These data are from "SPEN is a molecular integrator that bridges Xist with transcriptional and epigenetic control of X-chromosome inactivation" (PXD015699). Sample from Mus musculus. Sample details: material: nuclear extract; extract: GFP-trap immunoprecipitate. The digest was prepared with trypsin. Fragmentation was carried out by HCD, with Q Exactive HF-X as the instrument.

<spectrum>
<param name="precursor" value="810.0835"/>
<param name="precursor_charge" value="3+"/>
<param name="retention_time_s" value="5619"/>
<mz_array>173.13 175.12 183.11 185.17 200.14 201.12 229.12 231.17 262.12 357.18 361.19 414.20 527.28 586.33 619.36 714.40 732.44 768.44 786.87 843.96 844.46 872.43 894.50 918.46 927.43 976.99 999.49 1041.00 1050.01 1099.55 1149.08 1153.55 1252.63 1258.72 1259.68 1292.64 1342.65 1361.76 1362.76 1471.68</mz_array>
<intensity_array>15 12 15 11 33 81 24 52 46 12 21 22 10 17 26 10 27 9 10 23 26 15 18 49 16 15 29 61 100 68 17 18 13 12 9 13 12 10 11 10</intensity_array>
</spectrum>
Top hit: DLQGLTVEHAIDSFREGETVVL, probability 90%
Modified residues: none; Molecular formula: C106H170N28O37; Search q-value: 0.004; Protein match: U4/U6.U5 tri-snRNP-associated protein 1 (Sart1, Q9Z315); Protein positions: 253-274; Observed mass: 2427.229 Da; Termini: one end was not made by the enzyme
Peak assignments: 231.17 [y2], 229.12 [b2], 357.18 [b3], 414.20 [b4], 527.28 [b5], 1292.64 [b12], 999.49 [b18^2], 1050.01 [b19^2], 1099.55 [b20^2], 1149.08 [b21^2], 1041.00 [b19-18^2], 201.12 [a2]